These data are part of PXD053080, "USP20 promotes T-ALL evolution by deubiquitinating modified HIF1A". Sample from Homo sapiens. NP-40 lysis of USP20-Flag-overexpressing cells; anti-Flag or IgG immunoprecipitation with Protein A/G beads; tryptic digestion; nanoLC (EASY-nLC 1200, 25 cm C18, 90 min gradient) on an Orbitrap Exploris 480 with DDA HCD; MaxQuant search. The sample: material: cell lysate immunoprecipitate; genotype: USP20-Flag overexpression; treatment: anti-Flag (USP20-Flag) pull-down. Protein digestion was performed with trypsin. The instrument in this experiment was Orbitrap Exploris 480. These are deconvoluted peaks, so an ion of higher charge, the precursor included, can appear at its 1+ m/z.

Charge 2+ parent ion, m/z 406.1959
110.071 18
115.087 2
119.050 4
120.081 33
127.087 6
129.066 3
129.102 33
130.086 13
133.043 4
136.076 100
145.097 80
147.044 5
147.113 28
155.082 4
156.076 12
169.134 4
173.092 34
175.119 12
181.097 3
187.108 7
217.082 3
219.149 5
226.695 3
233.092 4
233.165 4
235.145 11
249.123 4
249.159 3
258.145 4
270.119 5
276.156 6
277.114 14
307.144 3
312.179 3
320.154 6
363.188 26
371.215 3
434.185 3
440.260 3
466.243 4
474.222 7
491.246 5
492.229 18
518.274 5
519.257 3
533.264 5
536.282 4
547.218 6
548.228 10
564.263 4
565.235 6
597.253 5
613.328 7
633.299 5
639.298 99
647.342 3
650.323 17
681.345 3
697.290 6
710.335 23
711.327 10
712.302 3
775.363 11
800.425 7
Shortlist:
1) TAFESEK, probability 0.99
Modified residues: none
Chemical formula: C35H54N8O14
Calculated monoisotopic mass: 810.3759 Da
Precursor mass error: +1.6 ppm
Backbone bonds with an ion: 6 of 6
Source protein: G-rich sequence factor 1 (GRSF1, Q12849)
Observed mass: 810.377 Da
Explained peaks:
110.071 18 ?
115.087 2 ?
119.050 4 ?
120.081 33 imm F
127.087 6 ?
129.066 3 ?
129.102 33 y1-H2O+
130.086 13 y1-NH3+
133.043 4 ?
136.076 100 ?
145.097 80 a2+
147.044 5 ?
147.113 28 y1+
155.082 4 b2-H2O+
156.076 12 ?
169.134 4 ?
173.092 34 b2+
175.119 12 ?
181.097 3 ?
187.108 7 ?
217.082 3 internal ES
219.149 5 ?
226.695 3 ?
233.092 4 ?
233.165 4 ?
235.145 11 ?
249.123 4 ?
249.159 3 ?
258.145 4 y2-H2O+
270.119 5 ?
276.156 6 y2+
277.114 14 ?
307.144 3 ?
312.179 3 ?
320.154 6 y5++
363.188 26 y3+
371.215 3 ?
434.185 3 ?
440.260 3 ?
466.243 4 ?
474.222 7 y4-H2O+
491.246 5 ?
492.229 18 y4+
518.274 5 ?
519.257 3 ?
533.264 5 ?
536.282 4 ?
547.218 6 ?
548.228 10 ?
564.263 4 ?
565.235 6 ?
597.253 5 ?
613.328 7 ?
633.299 5 ?
639.298 99 y5+
647.342 3 ?
650.323 17 ?
681.345 3 ?
697.290 6 ?
710.335 23 y6+
711.327 10 ?
712.302 3 ?
775.363 11 ?
800.425 7 ?